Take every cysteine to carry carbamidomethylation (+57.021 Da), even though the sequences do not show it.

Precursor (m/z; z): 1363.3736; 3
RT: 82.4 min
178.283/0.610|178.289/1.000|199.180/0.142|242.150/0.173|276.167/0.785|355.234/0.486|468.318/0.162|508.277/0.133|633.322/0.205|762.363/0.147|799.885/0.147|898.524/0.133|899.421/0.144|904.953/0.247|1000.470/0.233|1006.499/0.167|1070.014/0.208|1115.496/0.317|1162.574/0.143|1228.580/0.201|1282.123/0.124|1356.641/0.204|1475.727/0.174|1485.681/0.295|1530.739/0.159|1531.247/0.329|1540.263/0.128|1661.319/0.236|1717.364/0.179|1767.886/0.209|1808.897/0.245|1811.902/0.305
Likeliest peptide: LLQLSTLELQQELQQALESNPLLEQIDTHEEIDTR 0.90
Elemental formula: C176H291N47O64
Monoisotopic mass: 4087.0961 Da
Precursor mass error: +0.7 ppm
Intensity explained: 59%
Bonds covered: 15 of 34
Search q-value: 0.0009
Protein's organism: Escherichia coli
Fragment matches:
199.180 a2
242.150 LQ internal
276.167 y2
355.234 b3
468.318 b4
633.322 y5
762.363 y6
799.885 y13^2
898.524 b8
899.421 y7
904.953 y15^2
1000.470 y8
1070.014 y18^2
1115.496 y9
1228.580 y10
1356.641 y11
1485.681 y12
1530.739 y26-NH3^2
1531.247 y26-NH3^2 isotope
1808.897 y15

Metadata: The sample is from Escherichia coli. The study develops and validates false-discovery-rate estimation for protein-protein interactions identified by crosslinking mass spectrometry in E. coli. In this dataset, complexes affinity-purified from E. coli K12 strains with endogenously SPA-tagged RpoB, NusG or YacL were crosslinked with the photoactivatable crosslinker sulfo-SDA. Crosslinked peptides were separated by size exclusion and acquired per fraction in duplicate injections to map the binding site of YacL on RNA polymerase. The sample: run type: fraction series; strain: K12; material: affinity pull-down eluate from cell lysate; genotype: SPA-tagged yacL; treatment: anti-FLAG pull-down, bait YacL; extract: sulfo-SDA crosslinked tryptic peptides, peptide size exclusion fraction; fraction: SEC fraction 05. The sample was digested using trypsin. Recorded on Orbitrap Fusion Lumos.